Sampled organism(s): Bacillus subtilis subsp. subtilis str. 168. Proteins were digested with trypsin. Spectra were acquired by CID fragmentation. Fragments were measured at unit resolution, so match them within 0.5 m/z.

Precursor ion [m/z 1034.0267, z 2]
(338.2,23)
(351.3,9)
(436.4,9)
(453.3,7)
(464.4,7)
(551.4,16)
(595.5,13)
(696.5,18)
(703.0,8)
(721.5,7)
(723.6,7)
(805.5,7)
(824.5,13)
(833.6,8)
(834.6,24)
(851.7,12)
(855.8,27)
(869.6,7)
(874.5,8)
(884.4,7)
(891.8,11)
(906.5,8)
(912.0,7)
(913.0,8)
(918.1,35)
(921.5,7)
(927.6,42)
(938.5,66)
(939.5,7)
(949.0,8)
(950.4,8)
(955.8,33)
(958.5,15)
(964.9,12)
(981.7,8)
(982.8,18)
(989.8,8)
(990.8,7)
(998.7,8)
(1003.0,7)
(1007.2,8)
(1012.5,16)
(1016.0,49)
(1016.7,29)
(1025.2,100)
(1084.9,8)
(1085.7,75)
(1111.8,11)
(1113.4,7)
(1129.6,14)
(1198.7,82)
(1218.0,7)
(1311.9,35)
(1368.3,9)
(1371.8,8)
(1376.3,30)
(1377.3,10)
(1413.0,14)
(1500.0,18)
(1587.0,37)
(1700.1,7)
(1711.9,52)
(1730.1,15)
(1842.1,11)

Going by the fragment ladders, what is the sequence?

The precursor sits at m/z 1034.0267 with charge 2+, so the neutral mass is 2066.039 Da.

Beginning at water plus a proton (19.018), read the y ions from the C-terminus:
y2 338.2: +319.2 = a gap that fits R + Y (order open)
y? 595.5: +257.3 = a gap that fits A + W, or C(+57.02) + P, or E + K/Q, or R + T (order open)
y? 696.5: +101.0 = T
y? 824.5: +128.0 = K/Q
y? 938.5: +114.0 = N
y? 1085.7: +147.2 = F
y? 1198.7: +113.0 = L/I
y? 1311.9: +113.2 = L/I
y? 1413.0: +101.1 = T
y? 1500.0: +87.0 = S
y? 1587.0: +87.0 = S
y? 1700.1: +113.1 = L/I
y? 1842.1: +142.0 = maybe A + A
From the last y ion to the whole peptide (MH+): 224.9 = a gap that fits K/Q + P (order open)

Starting from a proton (1.007), the b series reads from the N-terminus:
b? 869.6: +868.6 = a stretch of undetermined residues
b? 982.8: +113.2 = L/I
b? 1129.6: +146.8 = F
b? 1371.8: +242.2 = a gap that fits E + L/I, or K/Q + N (order open)
b? 1730.1: +358.3 = a stretch of undetermined residues
How far from the last b ion to MH+ minus water? 318.9 = a gap that fits R + Y (order open)

Result: <gap 224.9><gap 142.0>LSSTLLFN(K/Q)T<gap 257.3><gap 319.2>, incomplete where a mass is shown. L is written for L/I.

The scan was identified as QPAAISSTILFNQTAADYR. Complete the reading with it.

The gap of 224.9 is QP, calculated 225.111.
The gap of 142.0 is AA, calculated 142.074.
The gap of 257.3 is AAD, calculated 257.101.
The gap of 319.2 is YR, calculated 319.164.
Total: 2066.043 Da calculated, 2066.039 Da from the precursor.

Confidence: 0.99
Ions assigned:
  338.2 y2
  595.5 y5
  696.5 y6
  824.5 y7
  938.5 y8
  1085.7 y9
  1198.7 y10
  1311.9 y11
  1413.0 y12
  1500.0 y13
  1587.0 y14
  1700.1 y15
  1842.1 y17
  869.6 b9
  982.8 b10
  1129.6 b11
  1371.8 b13
  1730.1 b17
  436.4 y3-NH3
  351.3 b4-NH3
  464.4 b5-NH3
  551.4 b6-NH3
  851.7 b9-H2O
  964.9 b10-H2O
  1111.8 b11-H2O
  1711.9 b17-H2O
  1025.2 parent-H2O++
  939.5 y8 isotope